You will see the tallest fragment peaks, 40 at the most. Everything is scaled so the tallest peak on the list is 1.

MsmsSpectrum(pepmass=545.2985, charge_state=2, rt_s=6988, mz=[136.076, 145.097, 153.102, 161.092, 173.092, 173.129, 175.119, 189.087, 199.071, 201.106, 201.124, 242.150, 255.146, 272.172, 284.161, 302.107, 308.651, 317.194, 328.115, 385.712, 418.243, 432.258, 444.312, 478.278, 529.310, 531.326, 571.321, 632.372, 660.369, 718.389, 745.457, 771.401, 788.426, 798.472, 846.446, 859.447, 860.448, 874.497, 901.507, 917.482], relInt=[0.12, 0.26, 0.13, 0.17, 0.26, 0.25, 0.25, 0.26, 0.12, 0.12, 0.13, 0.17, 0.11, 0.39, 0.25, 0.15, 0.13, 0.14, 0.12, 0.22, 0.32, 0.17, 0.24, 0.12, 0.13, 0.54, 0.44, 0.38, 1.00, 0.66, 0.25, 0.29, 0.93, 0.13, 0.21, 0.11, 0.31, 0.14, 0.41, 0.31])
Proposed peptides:
* TSLQELTAAR 99%
PTMs: none
Bond coverage: 7 of 9
Species: Mycobacterium tuberculosis
Neutral mass: 1088.582 Da
Stretches of unproven order: T1-S2
Assigned peaks:
  161.092 a2
  173.129 int. SL-CO
  175.119 y1
  189.087 b2
  201.124 int. SL
  242.150 int. LQ
  284.161 b3-H2O
  317.194 y3
  385.712 y7-H2O^2
  418.243 y4
  531.326 y5
  660.369 y6
  771.401 y7-NH3
  788.426 y7
  901.507 y8
Probable co-eluting peptide: TAAQFGIEPR, 2+, precursor 545.29. Ions: b2 173.092, y2 272.172, y5 571.321, y6 718.389, y7 846.446, y8 917.482

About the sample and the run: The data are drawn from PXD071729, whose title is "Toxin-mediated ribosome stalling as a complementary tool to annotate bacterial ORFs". Taxonomy: Mycobacterium tuberculosis H37Rv. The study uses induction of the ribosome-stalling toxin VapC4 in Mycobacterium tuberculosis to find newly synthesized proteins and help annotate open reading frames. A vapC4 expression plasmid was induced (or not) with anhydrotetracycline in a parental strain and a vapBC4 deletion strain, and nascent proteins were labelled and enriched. Peptides were generated by digestion with trypsin. Tandem mass spectra were obtained on Orbitrap Eclipse.